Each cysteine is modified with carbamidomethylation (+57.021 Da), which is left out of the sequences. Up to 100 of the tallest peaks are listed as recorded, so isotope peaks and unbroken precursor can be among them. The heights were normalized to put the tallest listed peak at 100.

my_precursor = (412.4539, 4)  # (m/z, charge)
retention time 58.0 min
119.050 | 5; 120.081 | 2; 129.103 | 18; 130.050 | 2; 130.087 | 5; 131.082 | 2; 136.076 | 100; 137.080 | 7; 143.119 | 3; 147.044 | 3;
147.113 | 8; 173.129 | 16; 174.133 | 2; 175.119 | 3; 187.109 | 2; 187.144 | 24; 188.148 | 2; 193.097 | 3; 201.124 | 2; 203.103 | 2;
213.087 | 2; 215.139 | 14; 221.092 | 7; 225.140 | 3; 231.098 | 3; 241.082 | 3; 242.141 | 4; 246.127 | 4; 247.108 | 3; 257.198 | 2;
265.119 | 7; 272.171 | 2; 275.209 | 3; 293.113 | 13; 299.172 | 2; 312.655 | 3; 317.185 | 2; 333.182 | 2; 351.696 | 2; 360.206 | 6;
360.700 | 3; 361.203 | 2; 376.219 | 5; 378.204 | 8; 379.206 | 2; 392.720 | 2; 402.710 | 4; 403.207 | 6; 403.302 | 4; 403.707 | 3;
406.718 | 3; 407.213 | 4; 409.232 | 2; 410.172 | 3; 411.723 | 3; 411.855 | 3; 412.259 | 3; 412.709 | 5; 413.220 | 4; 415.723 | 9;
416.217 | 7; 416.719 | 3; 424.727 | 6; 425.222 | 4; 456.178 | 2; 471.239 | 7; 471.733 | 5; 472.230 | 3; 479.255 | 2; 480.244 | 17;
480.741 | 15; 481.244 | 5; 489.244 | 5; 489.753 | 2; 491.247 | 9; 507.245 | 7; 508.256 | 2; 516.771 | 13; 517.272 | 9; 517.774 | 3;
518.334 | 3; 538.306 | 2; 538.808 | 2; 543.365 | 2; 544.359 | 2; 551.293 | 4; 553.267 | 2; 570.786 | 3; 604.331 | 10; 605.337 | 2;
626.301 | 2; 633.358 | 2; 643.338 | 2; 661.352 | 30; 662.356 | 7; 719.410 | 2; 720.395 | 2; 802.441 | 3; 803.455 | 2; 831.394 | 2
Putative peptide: TIYEYQESN[+0.9840]DKKK - leaning; TIYEYQ[+0.9840]ESNDKKK - doubtful
Same sequence; the site is what is uncertain.
Protein match: 5'-3' exoribonuclease 1 (XRN1, P22147)
Protein's organism: Saccharomyces cerevisiae
Observed mass: 1645.786 Da
Peak labels for the leading candidate:
ion	m/z
Y immonium	136.076
a2	187.144
y1-H2O	129.103
y8-H2O²⁺	480.244
y8-H2O²⁺ isotope	480.741
b2	215.139
int(YE)	293.113
y1	147.113
b3	378.204
b4	507.245
int(YE-CO)	265.119
y7-H2O²⁺	416.217
Y immonium isotope	137.080
y1-NH3	130.087
y8-H2O²⁺ 2nd isotope	481.244
y8²⁺	489.244
y3	403.302
y7²⁺	425.222
y7-H2O²⁺ isotope	416.719
y2	275.209
y6²⁺	360.700
y4	518.334
y9²⁺	570.786
a4	479.255
a2 isotope	188.148
y5	633.358
y2-H2O	257.198
y10-H2O²⁺	626.301
y6-H2O²⁺	351.696
y6²⁺ isotope	361.203
int(YEY)	456.178
y5²⁺	317.185
y6	720.395
b3 isotope	379.206

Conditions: Taxonomy: Saccharomyces cerevisiae. FLAG-tagged Xrn1 interactome affinity purified from yeast, separated by SDS-PAGE, in-gel trypsin digestion, LC-MS/MS on Q Exactive. Experimental condition: treatment: anti-FLAG pull-down (bait Xrn1-FLAG); extract: SDS-PAGE in-gel tryptic digest. Protease used: trypsin. Fragment spectra were generated by HCD and measured on Q Exactive.